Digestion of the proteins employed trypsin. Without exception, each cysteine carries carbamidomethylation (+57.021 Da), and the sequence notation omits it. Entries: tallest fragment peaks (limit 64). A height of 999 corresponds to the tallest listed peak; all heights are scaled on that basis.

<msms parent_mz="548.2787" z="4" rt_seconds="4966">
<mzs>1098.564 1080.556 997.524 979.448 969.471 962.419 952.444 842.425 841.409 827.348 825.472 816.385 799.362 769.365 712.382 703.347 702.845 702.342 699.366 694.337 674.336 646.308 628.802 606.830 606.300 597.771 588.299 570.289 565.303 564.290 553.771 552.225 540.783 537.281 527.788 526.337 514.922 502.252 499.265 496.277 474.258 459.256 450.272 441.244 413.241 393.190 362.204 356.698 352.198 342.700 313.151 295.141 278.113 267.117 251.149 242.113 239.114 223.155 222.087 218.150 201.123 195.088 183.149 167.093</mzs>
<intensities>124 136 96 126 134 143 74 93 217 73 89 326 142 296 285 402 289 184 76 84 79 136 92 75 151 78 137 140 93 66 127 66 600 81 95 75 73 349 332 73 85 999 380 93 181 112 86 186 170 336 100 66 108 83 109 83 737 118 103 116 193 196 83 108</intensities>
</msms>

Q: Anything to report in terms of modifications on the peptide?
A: No, none to report.

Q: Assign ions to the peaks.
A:
mz,ion
218.150,y2
362.204,y4
459.256,y5
588.299,y6
702.342,y7
816.385,y8
979.448,y9
251.149,b2
502.252,b4
712.382,b6
356.698,b6²⁺
825.472,b7
413.241,b7²⁺
997.524,b9
499.265,b9²⁺
1098.564,b10
201.123,y2-NH3
441.244,y5-H2O
570.289,y6-H2O
799.362,y8-NH3
962.419,y9-NH3
1080.556,b10-H2O
540.783,b10-H2O²⁺
223.155,a2
474.258,a4
242.113,internal-PGS
278.113,internal-YN
313.151,internal-PGSA
496.277,internal-PIIGD

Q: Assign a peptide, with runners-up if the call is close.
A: HINHPIIGDTLYNNEPGSAK [99%]
Probable co-eluting peptide: THIGQHQEFDFGVK, charge 3, m/z 548.27; its peaks: b2 239.114, b3 352.198, y4 450.272, b5 537.281, y5 565.303, b6 674.336, y7 841.409, y8 969.471